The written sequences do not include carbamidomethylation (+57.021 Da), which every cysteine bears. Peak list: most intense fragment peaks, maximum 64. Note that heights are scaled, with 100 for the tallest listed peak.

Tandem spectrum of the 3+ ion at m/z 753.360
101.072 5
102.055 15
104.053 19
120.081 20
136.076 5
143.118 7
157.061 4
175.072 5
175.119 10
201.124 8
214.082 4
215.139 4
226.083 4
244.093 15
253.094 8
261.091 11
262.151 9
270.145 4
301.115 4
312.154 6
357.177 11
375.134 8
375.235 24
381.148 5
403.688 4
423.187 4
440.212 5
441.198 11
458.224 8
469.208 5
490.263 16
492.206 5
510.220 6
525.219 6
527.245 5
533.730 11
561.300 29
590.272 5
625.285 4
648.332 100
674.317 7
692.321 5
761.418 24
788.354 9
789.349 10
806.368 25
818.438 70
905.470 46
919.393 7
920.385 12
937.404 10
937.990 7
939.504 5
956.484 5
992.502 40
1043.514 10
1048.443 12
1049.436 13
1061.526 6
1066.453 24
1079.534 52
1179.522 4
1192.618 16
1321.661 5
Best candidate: QDLTSFNMELSSSGISADLSR
Confidence: firm
Calculated monoisotopic mass: 2257.0532 Da
Source protein: Integrin alpha-L (ITGAL, P20701)
Residues: 340-360
Protein's organism: Homo sapiens
Neutral mass: 2257.058 Da
Order not shown by the fragments: Q1-D2, S5-F6
Explained peaks:
- 648.332: y6
- 818.438: y8
- 1079.534: y11
- 905.470: y9
- 992.502: y10
- 561.300: y5
- 806.368: b7
- 761.418: y7
- 375.235: y3
- 1066.453: b9
- 120.081: Imm-F
- 104.053: Imm-M
- 1192.618: y12
- 490.263: y4
- 244.093: b2
- 102.055: Imm-E
- 920.385: b8-NH3
- 1048.443: b9-H2O
- 357.177: b3
- 261.091: internal-ME
- 441.198: b4-NH3
- 937.404: b8
- 175.119: y1
- 789.349: b7-NH3
- 788.354: b7-H2O
- 262.151: y2
- 458.224: b4
- 201.124: internal-LS
- 375.134: internal-NME
- 919.393: b8-H2O
- 674.317: b6-H2O
- 1061.526: y11-H2O
- 692.321: b6
- 1321.661: y13
- 175.072: internal-SS
- 440.212: b4-H2O
- 101.072: a1
- 527.245: b5-H2O
- 157.061: internal-SS-H2O
- 226.083: b2-H2O
- 215.139: internal-LT

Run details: Organism(s): Homo sapiens. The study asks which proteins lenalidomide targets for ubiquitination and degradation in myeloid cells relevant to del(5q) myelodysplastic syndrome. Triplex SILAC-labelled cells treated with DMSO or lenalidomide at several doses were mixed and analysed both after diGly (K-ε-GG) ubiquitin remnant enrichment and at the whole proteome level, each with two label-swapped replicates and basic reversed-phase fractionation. Sample details: extract: whole proteome; method: triplex SILAC (light/medium/heavy), basic reversed-phase fractionation, Q Exactive; silac mix: light DMSO, medium lenalidomide 1 uM, heavy lenalidomide 10 uM; fraction: 09. The proteins had been digested by trypsin. Fragmentation used: HCD.